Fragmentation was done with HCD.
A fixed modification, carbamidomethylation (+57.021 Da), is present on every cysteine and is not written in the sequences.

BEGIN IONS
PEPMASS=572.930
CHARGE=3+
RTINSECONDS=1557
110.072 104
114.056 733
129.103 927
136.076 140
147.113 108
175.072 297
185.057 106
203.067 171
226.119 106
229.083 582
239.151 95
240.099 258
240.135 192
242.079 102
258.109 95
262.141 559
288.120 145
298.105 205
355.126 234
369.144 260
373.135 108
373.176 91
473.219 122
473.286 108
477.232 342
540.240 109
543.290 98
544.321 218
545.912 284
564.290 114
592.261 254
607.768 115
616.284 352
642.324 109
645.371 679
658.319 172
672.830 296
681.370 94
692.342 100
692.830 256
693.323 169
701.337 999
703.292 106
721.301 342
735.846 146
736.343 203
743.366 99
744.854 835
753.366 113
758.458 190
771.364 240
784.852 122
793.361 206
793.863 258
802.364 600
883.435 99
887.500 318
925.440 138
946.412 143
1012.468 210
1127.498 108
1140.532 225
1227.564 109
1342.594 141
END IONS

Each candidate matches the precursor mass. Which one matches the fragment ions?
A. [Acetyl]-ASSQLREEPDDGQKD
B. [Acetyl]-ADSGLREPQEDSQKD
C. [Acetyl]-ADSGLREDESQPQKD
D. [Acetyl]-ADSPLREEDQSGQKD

Chosen: B ([Acetyl]-ADSGLREPQEDSQKD). Match counts for b and y ions: 4 for A, 15 for B, 12 for C and 7 for D.

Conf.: 0.99
Peak labels:
701.337,y12++
744.854,y13++
114.056,b1+
802.364,y14++
229.083,b2+
262.141,y2+
616.284,y10++
477.232,y4+
721.301,y6+
175.072,int DS-CO
672.830,y11++
793.863,y14-H2O++ M+1
240.099,int QE-H2O
692.830,y12-NH3++
592.261,y5+
771.364,b7+
355.126,b4-H2O+
793.361,y14-H2O++
298.105,b3-H2O+
736.343,y13-NH3++
203.067,int DS
735.846,y13-H2O++
288.120,a3+
946.412,y8+
607.768,y10-NH3++
642.324,b6+
373.135,b4+
226.119,int PQ
703.292,y6-H2O+
185.057,int DS-H2O
258.109,int QE
373.176,y3-NH3+